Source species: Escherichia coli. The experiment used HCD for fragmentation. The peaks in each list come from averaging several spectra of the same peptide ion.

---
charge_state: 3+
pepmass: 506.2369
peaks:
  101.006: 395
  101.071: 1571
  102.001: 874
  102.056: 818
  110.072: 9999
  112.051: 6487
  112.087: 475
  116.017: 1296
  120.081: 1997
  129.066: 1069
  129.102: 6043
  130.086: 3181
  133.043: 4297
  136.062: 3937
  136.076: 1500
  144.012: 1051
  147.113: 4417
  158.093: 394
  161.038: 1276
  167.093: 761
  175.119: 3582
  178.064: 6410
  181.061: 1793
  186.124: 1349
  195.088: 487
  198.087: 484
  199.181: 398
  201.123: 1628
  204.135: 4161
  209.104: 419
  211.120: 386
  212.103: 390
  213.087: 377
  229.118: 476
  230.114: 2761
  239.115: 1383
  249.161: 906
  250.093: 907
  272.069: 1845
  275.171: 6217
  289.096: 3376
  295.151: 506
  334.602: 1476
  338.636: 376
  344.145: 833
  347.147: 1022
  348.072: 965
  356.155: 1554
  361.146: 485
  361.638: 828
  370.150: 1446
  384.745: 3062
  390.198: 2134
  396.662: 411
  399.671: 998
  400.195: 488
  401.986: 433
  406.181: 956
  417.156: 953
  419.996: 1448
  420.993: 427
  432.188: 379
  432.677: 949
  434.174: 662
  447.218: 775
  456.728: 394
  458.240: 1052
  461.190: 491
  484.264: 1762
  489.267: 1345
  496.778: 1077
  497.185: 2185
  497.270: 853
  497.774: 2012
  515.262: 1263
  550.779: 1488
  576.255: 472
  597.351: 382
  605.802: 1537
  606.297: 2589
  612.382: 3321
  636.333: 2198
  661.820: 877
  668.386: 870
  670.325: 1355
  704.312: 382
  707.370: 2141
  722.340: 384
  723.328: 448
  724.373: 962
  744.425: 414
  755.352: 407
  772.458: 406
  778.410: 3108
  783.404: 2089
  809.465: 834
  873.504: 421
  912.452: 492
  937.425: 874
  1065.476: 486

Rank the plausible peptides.
C(+57.02)QQAGGHAAFVDAGK (very high, 99%)

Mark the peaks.
  101.07 immonium Q
  110.07 immonium H
  120.08 immonium F
  129.07 AG internal
  129.10 y1-H2O
  130.09 y1-NH3
  133.04 a1
  147.11 y1
  167.09 GH-CO internal
  186.12 y2-H2O
  195.09 GH internal
  204.14 y2
  209.10 HA internal
  272.07 b2-NH3
  275.17 y3
  289.10 b2
  361.15 b7-H2O++
  361.64 b7-NH3++
  370.15 b7++
  390.20 y4
  396.66 b8-H2O++
  417.16 b3
  432.19 b9-H2O++
  432.68 b9-NH3++
  458.24 y9++
  489.27 y5
  515.26 y11++
  550.78 y12++
  605.80 y13-H2O++
  606.30 y13-NH3++
  636.33 y6
  670.33 y14-NH3++
  707.37 y7
  778.41 y8

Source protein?
Tryptophanase (tnaA, P0A853), residues 352 to 366.

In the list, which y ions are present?
y1, y2, y3, y4, y5, y6, y7, y8, y9, y11 and y12.

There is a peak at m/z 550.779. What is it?
The ion y12++ gives the peak at m/z 550.779; it corresponds to the last 12 residues (AGGHAAFVDAGK), charge 2+.

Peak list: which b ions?
b2, b3 and b7.